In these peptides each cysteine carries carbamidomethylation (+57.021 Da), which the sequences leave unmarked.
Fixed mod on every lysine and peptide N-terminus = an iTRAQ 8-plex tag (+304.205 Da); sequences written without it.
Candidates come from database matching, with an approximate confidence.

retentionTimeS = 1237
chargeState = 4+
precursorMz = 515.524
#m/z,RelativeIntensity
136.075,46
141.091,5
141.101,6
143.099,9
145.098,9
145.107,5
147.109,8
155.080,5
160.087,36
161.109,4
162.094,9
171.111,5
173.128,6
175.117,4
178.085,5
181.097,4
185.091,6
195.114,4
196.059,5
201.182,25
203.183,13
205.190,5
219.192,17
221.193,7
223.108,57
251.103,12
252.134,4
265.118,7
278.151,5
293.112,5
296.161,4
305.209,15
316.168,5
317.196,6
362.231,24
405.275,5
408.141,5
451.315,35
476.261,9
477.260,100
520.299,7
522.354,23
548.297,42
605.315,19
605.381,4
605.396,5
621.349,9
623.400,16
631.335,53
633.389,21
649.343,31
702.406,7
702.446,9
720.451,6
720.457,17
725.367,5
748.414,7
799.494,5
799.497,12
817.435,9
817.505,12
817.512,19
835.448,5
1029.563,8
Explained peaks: y1 +K = 451.315, y2 +A = 522.354, y3 +T = 623.400, y4 +P = 720.457, y5 +P = 817.505, b1 +G = 362.231, b2 +D = 477.260, b3 +A = 548.297, b4 +T = 649.343, b5 +V = 748.414, b6 +S = 835.448, y3-H2O = 605.396, y4-H2O = 702.446, y5-H2O = 799.497, b4-H2O = 631.335, b6-H2O = 817.435, a3 = 520.299, a4 = 621.349, internal PP = 195.114, internal SY-CO = 223.108, internal SY = 251.103, internal YE-CO = 265.118, internal PPT-H2O = 278.151, internal YE = 293.112, internal PPT = 296.161, internal YED = 408.141, immonium Y = 136.075
Call: GDATVSYEDPPTAK, 0.99
Mods: only the fixed ones; Elemental formula: C76[13C]14H143N21[15N]2O31; Backbone bonds with an ion: 11 of 13; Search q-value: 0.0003; Protein match: RNA-binding protein EWS (Ewsr1, Q61545); Species: Mus musculus; Order not shown by the fragments: Y7-D9

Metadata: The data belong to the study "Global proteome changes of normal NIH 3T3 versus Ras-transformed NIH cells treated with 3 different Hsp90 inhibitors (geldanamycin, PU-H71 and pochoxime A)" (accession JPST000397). Sample origin: Mus musculus. The sample: material: cultured fibroblast cells; time: 24 h treatment; medium: DMEM with 10% fetal bovine serum; mixed in run: normal NIH-3T3 and Ras-transformed NIH-3T3 cells treated with vehicle (DMSO), geldanamycin, PU-H71 or pochoxime A. Proteolytic enzyme: trypsin. Spectra from TripleTOF 5600.